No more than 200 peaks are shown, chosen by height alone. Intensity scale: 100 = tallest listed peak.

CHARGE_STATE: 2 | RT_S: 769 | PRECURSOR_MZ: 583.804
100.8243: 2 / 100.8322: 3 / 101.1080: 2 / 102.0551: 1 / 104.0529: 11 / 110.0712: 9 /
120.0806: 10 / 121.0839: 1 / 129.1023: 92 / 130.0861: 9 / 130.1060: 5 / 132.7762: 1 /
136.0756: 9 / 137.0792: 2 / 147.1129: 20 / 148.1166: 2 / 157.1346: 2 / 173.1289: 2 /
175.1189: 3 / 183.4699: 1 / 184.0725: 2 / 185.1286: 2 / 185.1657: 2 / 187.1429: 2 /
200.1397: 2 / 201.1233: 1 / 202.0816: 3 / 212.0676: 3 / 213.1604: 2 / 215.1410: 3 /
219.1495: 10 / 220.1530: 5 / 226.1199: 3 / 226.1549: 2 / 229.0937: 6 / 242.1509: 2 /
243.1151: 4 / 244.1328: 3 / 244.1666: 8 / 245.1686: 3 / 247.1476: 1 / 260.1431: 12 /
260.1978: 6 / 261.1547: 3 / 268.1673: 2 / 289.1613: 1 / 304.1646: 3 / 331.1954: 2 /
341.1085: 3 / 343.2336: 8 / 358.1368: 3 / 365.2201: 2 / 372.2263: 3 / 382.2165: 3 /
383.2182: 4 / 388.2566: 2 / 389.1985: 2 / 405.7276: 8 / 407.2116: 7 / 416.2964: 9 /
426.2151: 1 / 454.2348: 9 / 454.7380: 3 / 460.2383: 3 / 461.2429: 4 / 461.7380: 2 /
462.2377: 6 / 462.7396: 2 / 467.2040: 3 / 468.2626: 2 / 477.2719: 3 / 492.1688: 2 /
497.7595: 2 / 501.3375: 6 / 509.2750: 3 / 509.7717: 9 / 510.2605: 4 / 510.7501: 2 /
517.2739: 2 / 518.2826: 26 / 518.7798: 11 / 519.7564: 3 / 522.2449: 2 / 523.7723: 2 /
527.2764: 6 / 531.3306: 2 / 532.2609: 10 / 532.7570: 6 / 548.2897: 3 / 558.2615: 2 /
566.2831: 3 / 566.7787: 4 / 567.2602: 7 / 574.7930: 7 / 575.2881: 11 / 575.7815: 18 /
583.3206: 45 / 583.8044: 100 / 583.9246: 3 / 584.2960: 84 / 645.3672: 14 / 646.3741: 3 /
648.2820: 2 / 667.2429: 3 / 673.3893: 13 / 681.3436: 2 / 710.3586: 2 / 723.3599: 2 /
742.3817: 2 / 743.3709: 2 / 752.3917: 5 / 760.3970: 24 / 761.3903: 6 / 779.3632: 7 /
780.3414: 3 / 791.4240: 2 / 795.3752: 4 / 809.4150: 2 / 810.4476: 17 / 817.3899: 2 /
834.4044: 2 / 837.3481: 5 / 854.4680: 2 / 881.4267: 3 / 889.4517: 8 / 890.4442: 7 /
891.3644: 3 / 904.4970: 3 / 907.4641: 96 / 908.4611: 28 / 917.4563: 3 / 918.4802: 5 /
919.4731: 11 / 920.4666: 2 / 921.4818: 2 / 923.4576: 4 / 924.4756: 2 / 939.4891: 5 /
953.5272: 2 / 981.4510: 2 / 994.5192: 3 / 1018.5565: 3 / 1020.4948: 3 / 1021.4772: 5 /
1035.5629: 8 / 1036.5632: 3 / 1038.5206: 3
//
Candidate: MKFDNDRIK
Confidence: 0.99
Modified residues: none
Explained intensity: 52%
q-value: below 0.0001
Protein match: Transcriptional regulator, AsnC family (Celly_0912, F0RDJ6)
Residues: 1-9
Species: Cellulophaga lytica
Measured neutral mass: 1165.593 Da
Assigned peaks: imm K at 101.1080, imm M at 104.0529, imm F at 120.0806, imm F iso1 at 121.0839, y1-H2O at 129.1023, y1-NH3 at 130.0861, y1-H2O iso1 at 130.1060, y1 at 147.1129, y1 iso1 at 148.1166, b2-NH3 at 243.1151, b2 at 260.1431, y2 at 260.1978, b3-H2O at 389.1985, b3 at 407.2116, y3 at 416.2964, y7 2+ at 454.2348, y7 2+ iso1 at 454.7380, y8-H2O 2+ at 509.2750, y8-NH3 2+ at 509.7717, b8 2+ at 510.7501, y8 2+ at 518.2826, y8 2+ iso1 at 518.7798, b4 at 522.2449, y4 at 531.3306, parent-H2O 2+ at 574.7930, parent-NH3 2+ at 575.2881, parent 2+ at 583.8044, y5 at 645.3672, y5 iso1 at 646.3741, y6-H2O at 742.3817, y6-NH3 at 743.3709, y6 at 760.3970, y7-H2O at 889.4517, y7-NH3 at 890.4442, y7 at 907.4641, y7 iso1 at 908.4611, b8 at 1020.4948, y8 at 1035.5629, y8 iso1 at 1036.5632
Probable co-eluting peptide: NNEHGDLGALK [z=2] - b2 at 229.0937, b3 at 358.1368, y4 at 388.2566, y5 at 501.3375, b6 at 667.2429, y7 at 673.3893, y8 at 810.4476, b8 at 837.3481, y9 at 939.4891, b10 at 1021.4772

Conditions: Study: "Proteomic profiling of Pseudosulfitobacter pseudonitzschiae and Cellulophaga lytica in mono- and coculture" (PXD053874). Species in the dataset: Cellulophaga lytica and Pseudosulfitobacter pseudonitzschiae. Recorded for this sample: material: cells from agar colonies; medium: RMAR agar (1.2% agar). Digestion was done with trypsin. The fragmentation method was HCD, and the measurements were made on Orbitrap Exploris 480.